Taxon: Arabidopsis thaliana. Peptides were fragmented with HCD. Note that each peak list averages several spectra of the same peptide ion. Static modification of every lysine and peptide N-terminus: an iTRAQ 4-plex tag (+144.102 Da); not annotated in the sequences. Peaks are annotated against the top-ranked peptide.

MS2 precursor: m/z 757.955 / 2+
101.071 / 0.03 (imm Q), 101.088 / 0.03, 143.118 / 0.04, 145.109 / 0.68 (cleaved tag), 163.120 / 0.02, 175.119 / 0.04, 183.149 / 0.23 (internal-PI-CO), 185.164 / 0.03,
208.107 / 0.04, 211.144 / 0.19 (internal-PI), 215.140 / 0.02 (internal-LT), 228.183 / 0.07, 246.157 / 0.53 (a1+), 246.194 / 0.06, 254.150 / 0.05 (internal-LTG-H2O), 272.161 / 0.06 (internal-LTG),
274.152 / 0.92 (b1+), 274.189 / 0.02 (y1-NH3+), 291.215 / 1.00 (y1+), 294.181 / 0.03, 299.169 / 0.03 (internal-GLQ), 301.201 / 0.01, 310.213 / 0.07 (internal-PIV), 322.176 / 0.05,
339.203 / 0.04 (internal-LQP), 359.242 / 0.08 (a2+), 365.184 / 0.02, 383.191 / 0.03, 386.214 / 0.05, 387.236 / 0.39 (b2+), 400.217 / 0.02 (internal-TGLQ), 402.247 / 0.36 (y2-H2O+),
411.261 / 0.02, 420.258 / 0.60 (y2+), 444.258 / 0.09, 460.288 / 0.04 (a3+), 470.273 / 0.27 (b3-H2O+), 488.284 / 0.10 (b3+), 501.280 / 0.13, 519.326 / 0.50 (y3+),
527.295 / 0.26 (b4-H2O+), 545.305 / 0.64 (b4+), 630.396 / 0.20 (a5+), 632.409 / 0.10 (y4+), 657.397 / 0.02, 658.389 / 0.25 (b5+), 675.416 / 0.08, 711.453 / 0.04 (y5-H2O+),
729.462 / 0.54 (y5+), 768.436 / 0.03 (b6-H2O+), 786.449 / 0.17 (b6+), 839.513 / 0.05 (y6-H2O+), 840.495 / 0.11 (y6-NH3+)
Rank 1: ELTGLQPIVEK (99%)
Modified residues: only the fixed ones
Elemental formula: C63[13C]6H119N15[15N]2O20
Bonds covered: 10 of 10